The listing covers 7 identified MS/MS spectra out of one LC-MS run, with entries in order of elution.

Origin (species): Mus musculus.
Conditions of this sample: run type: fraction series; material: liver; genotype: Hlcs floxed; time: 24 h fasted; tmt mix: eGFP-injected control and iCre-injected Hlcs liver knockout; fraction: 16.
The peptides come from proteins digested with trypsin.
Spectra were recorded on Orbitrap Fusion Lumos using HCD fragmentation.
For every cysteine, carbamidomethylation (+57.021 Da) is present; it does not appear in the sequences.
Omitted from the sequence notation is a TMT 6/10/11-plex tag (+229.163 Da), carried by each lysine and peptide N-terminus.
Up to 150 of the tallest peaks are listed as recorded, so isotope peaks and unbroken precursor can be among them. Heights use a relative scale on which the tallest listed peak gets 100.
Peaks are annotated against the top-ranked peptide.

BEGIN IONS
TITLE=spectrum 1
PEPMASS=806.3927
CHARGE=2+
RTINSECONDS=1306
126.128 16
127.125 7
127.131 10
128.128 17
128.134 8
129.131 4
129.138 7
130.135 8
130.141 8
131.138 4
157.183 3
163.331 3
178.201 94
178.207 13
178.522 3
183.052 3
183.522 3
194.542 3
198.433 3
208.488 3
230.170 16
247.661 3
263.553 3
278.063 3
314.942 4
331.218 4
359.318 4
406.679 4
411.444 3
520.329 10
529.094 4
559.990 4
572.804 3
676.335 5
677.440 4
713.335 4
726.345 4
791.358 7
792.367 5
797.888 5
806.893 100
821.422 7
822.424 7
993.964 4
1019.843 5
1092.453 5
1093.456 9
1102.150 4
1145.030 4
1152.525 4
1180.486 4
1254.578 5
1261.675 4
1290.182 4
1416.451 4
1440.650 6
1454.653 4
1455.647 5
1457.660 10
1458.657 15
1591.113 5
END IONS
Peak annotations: 126.13 reporter, 127.13 reporter, 127.13 reporter, 128.13 reporter, 128.13 reporter, 129.13 reporter, 129.14 reporter, 130.14 reporter, 130.14 reporter, 131.14 reporter, 230.17 tag ion, 331.22 a1, 520.33 y3, 676.34 b4, 791.36 b5, 792.37 b5 iso1, 821.42 y6, 822.42 y6 iso1, 1092.45 b8, 1152.53 y9
Proposed peptides:
1) ETSEDGEDSGK: strong, 85%

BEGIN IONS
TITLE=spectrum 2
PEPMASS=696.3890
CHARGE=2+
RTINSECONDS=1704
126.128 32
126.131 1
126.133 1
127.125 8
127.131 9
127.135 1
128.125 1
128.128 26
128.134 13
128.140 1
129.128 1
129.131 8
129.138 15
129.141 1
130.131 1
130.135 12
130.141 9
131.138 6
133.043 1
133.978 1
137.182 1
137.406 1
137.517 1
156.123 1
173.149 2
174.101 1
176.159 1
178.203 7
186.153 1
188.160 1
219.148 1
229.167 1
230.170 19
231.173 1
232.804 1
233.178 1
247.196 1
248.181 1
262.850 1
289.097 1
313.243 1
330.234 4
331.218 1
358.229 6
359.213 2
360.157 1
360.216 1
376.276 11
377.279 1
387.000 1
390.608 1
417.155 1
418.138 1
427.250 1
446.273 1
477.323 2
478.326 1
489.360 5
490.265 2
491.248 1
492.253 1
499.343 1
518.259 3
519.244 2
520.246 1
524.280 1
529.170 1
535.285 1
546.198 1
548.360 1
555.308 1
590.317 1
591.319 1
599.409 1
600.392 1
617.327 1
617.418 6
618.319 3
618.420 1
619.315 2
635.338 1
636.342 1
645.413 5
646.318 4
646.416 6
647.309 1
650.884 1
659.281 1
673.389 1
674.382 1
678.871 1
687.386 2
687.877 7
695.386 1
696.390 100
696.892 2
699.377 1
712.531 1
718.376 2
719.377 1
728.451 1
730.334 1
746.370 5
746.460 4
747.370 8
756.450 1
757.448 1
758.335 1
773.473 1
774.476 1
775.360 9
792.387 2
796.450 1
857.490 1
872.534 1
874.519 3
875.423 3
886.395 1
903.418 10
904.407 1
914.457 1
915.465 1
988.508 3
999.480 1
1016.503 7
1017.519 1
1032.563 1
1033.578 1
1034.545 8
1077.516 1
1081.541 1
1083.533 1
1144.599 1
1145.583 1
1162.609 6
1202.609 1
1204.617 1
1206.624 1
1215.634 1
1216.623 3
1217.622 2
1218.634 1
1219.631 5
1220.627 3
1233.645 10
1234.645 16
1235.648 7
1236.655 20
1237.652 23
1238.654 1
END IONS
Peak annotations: 126.13 reporter, 126.13 reporter, 126.13 reporter, 127.13 reporter, 127.13 reporter, 127.14 reporter, 128.13 reporter, 128.13 reporter, 128.13 reporter, 128.14 reporter, 129.13 reporter, 129.13 reporter, 129.14 reporter, 129.14 reporter, 130.13 reporter, 130.14 reporter, 130.14 reporter, 131.14 reporter, 133.04 immonium C(cam), 230.17 tag ion, 231.17 tag ion iso1, 330.23 a1, 358.23 b1, 376.28 y1, 377.28 y1 iso1, 418.14 internal-CQE, 489.36 y2, 490.27 a2, 518.26 b2, 546.20 internal-CQEQ, 599.41 y3-H2O, 600.39 y3-NH3, 617.42 y3, 618.32 a3, 618.42 y3 iso1, 646.32 b3, 687.39 precursor-H2O++, 687.88 precursor-NH3++, 696.39 precursor++, 696.89 precursor++ iso1, 728.45 y4-H2O, 746.46 y4, 747.37 a4, 758.34 b4-NH3, 775.36 b4, 857.49 y5-NH3, 874.52 y5, 875.42 a5, 886.40 b5-NH3, 903.42 b5, 988.51 a6, 999.48 b6-NH3, 1016.50 b6, 1034.55 y6
Proposed peptides:
1) QCQEQLK: very strong, 99%
Likely also present: ECVQPATK [z=2] - 477.32 y2, 519.24 b2, 548.36 y3, 645.41 y4, 746.37 b4, 773.47 y5, 872.53 y6, 914.46 b6, 1032.56 y7

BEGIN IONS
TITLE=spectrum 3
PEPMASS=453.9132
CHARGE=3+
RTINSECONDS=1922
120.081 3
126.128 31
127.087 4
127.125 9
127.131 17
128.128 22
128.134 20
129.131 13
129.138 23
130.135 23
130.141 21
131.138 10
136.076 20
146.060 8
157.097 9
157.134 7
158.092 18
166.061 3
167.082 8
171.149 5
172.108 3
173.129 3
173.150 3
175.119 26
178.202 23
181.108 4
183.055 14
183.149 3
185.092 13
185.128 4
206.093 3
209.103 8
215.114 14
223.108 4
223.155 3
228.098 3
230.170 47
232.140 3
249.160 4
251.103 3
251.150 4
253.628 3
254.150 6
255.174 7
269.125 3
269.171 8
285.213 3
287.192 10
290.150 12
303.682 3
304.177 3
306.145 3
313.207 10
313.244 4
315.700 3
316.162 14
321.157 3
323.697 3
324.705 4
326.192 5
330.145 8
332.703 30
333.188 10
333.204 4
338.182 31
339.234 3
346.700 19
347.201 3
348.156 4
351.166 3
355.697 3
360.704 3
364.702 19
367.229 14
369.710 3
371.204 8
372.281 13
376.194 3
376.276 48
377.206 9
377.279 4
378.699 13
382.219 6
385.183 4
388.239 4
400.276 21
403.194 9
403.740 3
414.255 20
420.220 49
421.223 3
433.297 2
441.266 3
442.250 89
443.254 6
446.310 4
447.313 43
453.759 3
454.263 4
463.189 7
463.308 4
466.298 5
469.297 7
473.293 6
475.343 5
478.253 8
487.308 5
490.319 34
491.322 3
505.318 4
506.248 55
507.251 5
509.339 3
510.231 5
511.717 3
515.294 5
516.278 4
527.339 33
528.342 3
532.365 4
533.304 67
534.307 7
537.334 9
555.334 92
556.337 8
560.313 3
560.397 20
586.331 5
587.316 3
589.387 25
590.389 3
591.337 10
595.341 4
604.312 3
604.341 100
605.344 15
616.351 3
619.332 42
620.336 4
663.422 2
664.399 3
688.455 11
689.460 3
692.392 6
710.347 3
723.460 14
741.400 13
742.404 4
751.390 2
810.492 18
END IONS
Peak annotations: 126.13 reporter, 127.13 reporter, 127.13 reporter, 128.13 reporter, 128.13 reporter, 129.13 reporter, 129.14 reporter, 130.14 reporter, 130.14 reporter, 131.14 reporter, 158.09 y1-NH3, 175.12 y1, 215.11 y2-NH3, 230.17 tag ion, 232.14 y2, 316.16 y3-NH3, 333.19 y3, 371.20 y7++, 377.21 b1, 378.70 b4++, 403.19 y4-NH3, 420.22 y4, 421.22 y4 iso1, 442.25 b2-CH4SO, 443.25 b2-CH4SO iso1, 478.25 a2, 506.25 b2, 507.25 b2 iso1, 515.29 y5-H2O, 516.28 y5-NH3, 533.30 y5, 534.31 y5 iso1, 555.33 b3-CH4SO, 556.34 b3-CH4SO iso1, 586.33 y6-H2O, 587.32 y6-NH3, 591.34 a3, 604.34 y6, 605.34 y6 iso1, 619.33 b3, 620.34 b3 iso1, 692.39 b4-CH4SO, 741.40 y7, 742.40 y7 iso1
Proposed peptides:
1) M[+15.9949]ELHALSTGR: very strong, 99%

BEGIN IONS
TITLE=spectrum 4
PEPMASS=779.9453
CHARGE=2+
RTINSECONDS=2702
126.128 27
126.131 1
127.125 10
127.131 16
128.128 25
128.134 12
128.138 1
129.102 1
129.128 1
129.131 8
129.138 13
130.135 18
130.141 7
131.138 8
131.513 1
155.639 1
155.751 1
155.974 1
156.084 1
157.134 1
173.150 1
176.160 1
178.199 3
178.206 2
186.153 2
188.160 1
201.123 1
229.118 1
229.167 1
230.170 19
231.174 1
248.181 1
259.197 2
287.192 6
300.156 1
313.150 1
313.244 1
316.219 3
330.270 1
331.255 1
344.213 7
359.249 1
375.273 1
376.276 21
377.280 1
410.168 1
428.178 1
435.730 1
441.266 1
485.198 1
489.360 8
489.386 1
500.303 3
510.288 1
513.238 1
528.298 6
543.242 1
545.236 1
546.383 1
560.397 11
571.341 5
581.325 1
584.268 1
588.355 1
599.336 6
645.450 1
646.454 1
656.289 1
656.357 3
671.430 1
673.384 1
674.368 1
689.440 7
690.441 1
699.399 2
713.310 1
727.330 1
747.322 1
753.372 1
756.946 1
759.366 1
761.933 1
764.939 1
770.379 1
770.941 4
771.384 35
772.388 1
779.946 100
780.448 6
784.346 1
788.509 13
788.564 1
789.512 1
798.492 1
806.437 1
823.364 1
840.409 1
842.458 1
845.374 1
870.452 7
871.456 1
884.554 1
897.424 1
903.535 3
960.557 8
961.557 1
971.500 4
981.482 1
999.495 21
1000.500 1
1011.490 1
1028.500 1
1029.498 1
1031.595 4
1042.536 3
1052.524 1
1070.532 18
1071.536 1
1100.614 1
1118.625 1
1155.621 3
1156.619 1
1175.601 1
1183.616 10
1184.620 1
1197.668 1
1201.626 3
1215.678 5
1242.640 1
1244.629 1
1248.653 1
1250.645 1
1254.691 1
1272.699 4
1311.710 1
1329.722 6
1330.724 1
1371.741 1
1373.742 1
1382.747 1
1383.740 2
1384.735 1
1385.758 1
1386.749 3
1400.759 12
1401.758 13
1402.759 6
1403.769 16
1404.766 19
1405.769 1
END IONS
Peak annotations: 126.13 reporter, 126.13 reporter, 127.13 reporter, 127.13 reporter, 128.13 reporter, 128.13 reporter, 128.14 reporter, 129.13 reporter, 129.13 reporter, 129.14 reporter, 130.14 reporter, 130.14 reporter, 131.14 reporter, 201.12 internal-VE-CO, 229.12 internal-VE, 230.17 tag ion, 231.17 tag ion iso1, 259.20 a1, 287.19 b1, 300.16 internal-VEA, 313.15 internal-GPSA, 316.22 a2, 344.21 b2, 359.25 y1-NH3, 376.28 y1, 377.28 y1 iso1, 428.18 internal-PSAGD, 441.27 b3, 489.36 y2, 500.30 a4, 510.29 b4-H2O, 528.30 b4, 560.40 y3, 571.34 a5, 581.33 b5-H2O, 599.34 b5, 656.36 b6, 671.43 y4-H2O, 689.44 y4, 690.44 y4 iso1, 753.37 b7-H2O, 770.94 precursor-H2O++, 771.38 b7, 772.39 b7 iso1, 779.95 precursor++, 780.45 precursor++ iso1, 788.51 y5, 789.51 y5 iso1, 842.46 a8, 870.45 b8, 871.46 b8 iso1, 903.54 y6, 960.56 y7, 961.56 y7 iso1, 971.50 a9, 981.48 b9-H2O, 999.50 b9, 1000.50 b9 iso1, 1031.60 y8, 1042.54 a10, 1052.52 b10-H2O, 1070.53 b10, 1071.54 b10 iso1, 1100.61 y9-H2O, 1118.63 y9, 1155.62 a11, 1156.62 a11 iso1, 1183.62 b11, 1184.62 b11 iso1, 1197.67 y10-H2O, 1215.68 y10, 1254.69 y11-H2O, 1272.70 y11
Proposed peptides:
1) GGPSAGDVEAIK: very strong, 99%

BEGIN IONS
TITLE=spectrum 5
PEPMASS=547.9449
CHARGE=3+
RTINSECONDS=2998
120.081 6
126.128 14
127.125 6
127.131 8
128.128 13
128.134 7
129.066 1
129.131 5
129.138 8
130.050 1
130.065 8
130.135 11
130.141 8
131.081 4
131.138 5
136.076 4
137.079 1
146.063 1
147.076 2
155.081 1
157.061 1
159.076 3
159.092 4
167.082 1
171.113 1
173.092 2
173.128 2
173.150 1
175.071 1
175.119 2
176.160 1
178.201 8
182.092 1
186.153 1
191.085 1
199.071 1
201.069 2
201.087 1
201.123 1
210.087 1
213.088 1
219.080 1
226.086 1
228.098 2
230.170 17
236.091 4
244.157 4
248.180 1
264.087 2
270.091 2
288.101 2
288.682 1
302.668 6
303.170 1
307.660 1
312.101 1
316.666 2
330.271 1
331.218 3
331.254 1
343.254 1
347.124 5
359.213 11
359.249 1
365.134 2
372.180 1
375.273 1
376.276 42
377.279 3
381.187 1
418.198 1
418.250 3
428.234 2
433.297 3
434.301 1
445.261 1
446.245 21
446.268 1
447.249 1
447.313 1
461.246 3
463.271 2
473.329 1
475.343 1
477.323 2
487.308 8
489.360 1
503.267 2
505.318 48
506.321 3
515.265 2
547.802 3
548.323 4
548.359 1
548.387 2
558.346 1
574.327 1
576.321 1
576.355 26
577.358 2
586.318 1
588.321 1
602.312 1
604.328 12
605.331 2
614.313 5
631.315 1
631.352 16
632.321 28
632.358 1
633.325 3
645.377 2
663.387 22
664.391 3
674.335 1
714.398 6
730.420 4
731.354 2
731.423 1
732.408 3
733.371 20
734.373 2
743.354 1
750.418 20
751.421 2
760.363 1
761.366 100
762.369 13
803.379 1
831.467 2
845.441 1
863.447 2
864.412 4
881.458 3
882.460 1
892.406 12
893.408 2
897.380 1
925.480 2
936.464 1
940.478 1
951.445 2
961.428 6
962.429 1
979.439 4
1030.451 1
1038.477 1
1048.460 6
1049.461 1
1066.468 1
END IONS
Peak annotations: 126.13 reporter, 127.13 reporter, 127.13 reporter, 128.13 reporter, 128.13 reporter, 129.13 reporter, 129.14 reporter, 130.14 reporter, 130.14 reporter, 131.08 internal-SA-CO, 131.14 reporter, 147.08 internal-SS-CO, 157.06 internal-SS-H2O, 159.08 internal-SA, 159.09 immonium W, 173.09 internal-AE-CO, 175.07 internal-SS, 191.09 internal-MS-CO, 201.07 internal-MS-H2O, 201.09 internal-AE, 219.08 internal-MS, 230.17 tag ion, 244.16 y2-H2O++, 288.68 y3++, 331.22 a1, 359.21 b1, 359.25 y1-NH3, 376.28 y1, 377.28 y1 iso1, 418.25 a2, 428.23 b2-H2O, 446.25 b2, 447.25 b2 iso1, 487.31 y2-H2O, 505.32 y2, 506.32 y2 iso1, 558.35 y3-H2O, 576.36 y3, 577.36 y3 iso1, 604.33 a3, 605.33 a3 iso1, 614.31 b3-H2O, 632.32 b3, 633.33 b3 iso1, 645.38 y4-H2O, 663.39 y4, 664.39 y4 iso1, 732.41 y5-H2O, 733.37 a4, 734.37 a4 iso1, 743.35 b4-H2O, 750.42 y5, 751.42 y5 iso1, 761.37 b4, 762.37 b4 iso1, 863.45 y6-H2O, 864.41 a5, 881.46 y6, 882.46 y6 iso1, 892.41 b5, 893.41 b5 iso1, 951.45 a6, 961.43 b6-H2O, 962.43 b6-H2O iso1, 979.44 b6, 1038.48 a7, 1048.46 b7-H2O, 1049.46 b7-H2O iso1, 1066.47 b7
Proposed peptides:
1) ESWEMSSAEK: very strong, 99%

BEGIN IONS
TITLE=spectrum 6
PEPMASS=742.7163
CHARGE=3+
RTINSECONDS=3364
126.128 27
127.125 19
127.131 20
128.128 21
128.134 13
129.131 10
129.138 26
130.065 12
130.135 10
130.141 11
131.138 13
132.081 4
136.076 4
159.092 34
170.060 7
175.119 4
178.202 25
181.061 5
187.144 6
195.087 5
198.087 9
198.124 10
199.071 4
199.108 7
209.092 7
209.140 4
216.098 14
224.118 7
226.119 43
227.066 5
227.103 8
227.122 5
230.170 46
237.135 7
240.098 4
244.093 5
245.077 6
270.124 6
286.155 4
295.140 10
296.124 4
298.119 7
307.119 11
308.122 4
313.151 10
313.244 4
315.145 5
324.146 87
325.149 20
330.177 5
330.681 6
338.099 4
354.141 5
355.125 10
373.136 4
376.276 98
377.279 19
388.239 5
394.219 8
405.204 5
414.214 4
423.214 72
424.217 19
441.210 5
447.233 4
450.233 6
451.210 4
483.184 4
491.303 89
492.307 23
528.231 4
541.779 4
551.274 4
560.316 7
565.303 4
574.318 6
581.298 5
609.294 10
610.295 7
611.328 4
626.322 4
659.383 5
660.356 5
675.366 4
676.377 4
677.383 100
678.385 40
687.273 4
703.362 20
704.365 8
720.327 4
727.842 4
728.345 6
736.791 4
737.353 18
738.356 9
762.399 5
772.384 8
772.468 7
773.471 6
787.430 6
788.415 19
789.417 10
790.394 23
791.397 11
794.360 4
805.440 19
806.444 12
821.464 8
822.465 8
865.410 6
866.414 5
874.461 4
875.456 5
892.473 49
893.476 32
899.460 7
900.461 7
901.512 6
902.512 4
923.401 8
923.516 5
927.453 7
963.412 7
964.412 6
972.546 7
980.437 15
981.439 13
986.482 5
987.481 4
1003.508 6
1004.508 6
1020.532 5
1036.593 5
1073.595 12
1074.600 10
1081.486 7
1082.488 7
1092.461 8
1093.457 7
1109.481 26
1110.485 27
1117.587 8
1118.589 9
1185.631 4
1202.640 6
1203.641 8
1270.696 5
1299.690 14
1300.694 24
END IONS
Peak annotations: 126.13 reporter, 127.13 reporter, 127.13 reporter, 128.13 reporter, 128.13 reporter, 129.13 reporter, 129.14 reporter, 130.14 reporter, 130.14 reporter, 131.14 reporter, 159.09 immonium W, 175.12 y1, 224.12 y4++, 230.17 tag ion, 388.24 b2, 447.23 y4, 560.32 y5, 574.32 b3, 659.38 y6, 675.37 a4, 703.36 b4, 704.37 b4 iso1, 727.84 b11++, 728.35 b11++ iso1, 762.40 y14++, 772.38 b5-H2O, 772.47 y7, 773.47 y7 iso1, 790.39 b5, 791.40 b5 iso1, 899.46 a6, 900.46 a6 iso1, 901.51 y8, 902.51 y8 iso1, 927.45 b6, 972.55 y9, 1073.60 y10, 1074.60 y10 iso1, 1202.64 y11, 1203.64 y11 iso1, 1299.69 y12
Proposed peptides:
1) GTWESHPETAELVLSQGR: strong, 90%

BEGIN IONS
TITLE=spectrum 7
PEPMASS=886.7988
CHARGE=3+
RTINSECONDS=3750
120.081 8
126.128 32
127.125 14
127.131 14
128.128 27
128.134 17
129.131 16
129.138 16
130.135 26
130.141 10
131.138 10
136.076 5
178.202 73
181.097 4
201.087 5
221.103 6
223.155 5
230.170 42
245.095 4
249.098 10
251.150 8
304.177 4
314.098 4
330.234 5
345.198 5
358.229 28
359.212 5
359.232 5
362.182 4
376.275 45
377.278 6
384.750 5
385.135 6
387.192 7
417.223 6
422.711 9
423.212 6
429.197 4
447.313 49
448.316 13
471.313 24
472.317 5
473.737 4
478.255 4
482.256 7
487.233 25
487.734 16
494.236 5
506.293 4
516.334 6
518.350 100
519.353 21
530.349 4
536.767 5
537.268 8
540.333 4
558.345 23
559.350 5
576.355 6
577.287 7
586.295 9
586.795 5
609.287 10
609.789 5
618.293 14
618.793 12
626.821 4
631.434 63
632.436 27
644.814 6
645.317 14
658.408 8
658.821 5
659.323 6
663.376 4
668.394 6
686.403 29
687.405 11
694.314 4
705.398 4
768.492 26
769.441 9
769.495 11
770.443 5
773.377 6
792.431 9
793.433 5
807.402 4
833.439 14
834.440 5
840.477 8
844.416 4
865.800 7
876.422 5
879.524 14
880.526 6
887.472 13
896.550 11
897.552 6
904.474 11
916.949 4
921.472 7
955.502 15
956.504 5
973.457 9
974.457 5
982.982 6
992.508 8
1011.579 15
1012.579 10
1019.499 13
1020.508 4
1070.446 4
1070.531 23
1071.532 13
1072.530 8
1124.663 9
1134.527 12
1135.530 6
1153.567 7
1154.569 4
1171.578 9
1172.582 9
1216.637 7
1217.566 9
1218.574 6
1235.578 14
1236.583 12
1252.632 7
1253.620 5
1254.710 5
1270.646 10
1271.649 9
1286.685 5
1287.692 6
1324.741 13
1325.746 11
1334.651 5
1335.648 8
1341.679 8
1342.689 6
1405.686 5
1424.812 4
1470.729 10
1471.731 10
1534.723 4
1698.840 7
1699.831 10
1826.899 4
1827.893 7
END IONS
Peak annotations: 126.13 reporter, 127.13 reporter, 127.13 reporter, 128.13 reporter, 128.13 reporter, 129.13 reporter, 129.14 reporter, 130.14 reporter, 130.14 reporter, 131.14 reporter, 201.09 internal-AE, 223.16 internal-HL-CO, 230.17 tag ion, 251.15 internal-HL, 330.23 a1, 358.23 b1, 359.23 b1 iso1, 376.28 y1, 377.28 y1 iso1, 384.75 y5++, 429.20 internal-AELD, 447.31 y2, 448.32 y2 iso1, 471.31 b2, 472.32 b2 iso1, 494.24 internal-LDQH, 506.29 y7++, 518.35 y3, 519.35 y3 iso1, 530.35 a3, 540.33 b3-H2O, 558.35 b3, 559.35 b3 iso1, 631.43 y4, 632.44 y4 iso1, 658.41 a4, 668.39 b4-H2O, 686.40 b4, 687.41 b4 iso1, 768.49 y5, 769.44 b5-CH4SO, 769.50 y5 iso1, 770.44 b5-CH4SO iso1, 833.44 b5, 834.44 b5 iso1, 840.48 b6-CH4SO, 879.52 y6-NH3, 880.53 y6-NH3 iso1, 896.55 y6, 897.55 y6 iso1, 904.47 b6, 955.50 b7-CH4SO, 956.50 b7-CH4SO iso1, 1011.58 y7, 1012.58 y7 iso1, 1019.50 b7, 1020.51 b7 iso1, 1070.53 b8-CH4SO, 1071.53 b8-CH4SO iso1, 1072.53 b8-CH4SO iso2, 1124.66 y8, 1134.53 b8, 1135.53 b8 iso1, 1171.58 b9-CH4SO, 1172.58 b9-CH4SO iso1, 1217.57 b9-H2O, 1218.57 b9-H2O iso1, 1235.58 b9, 1236.58 b9 iso1, 1270.65 b10-CH4SO, 1271.65 b10-CH4SO iso1, 1324.74 y10, 1325.75 y10 iso1, 1334.65 b10, 1341.68 b11-CH4SO, 1342.69 b11-CH4SO iso1, 1405.69 b11, 1470.73 b12-CH4SO, 1471.73 b12-CH4SO iso1, 1534.72 b12, 1698.84 b14-CH4SO, 1699.83 b14-CH4SO iso1, 1826.90 b15-CH4SO, 1827.89 b15-CH4SO iso1
Proposed peptides:
1) QISQM[+15.9949]ADDTVAELDQHLAAK: very strong, 99%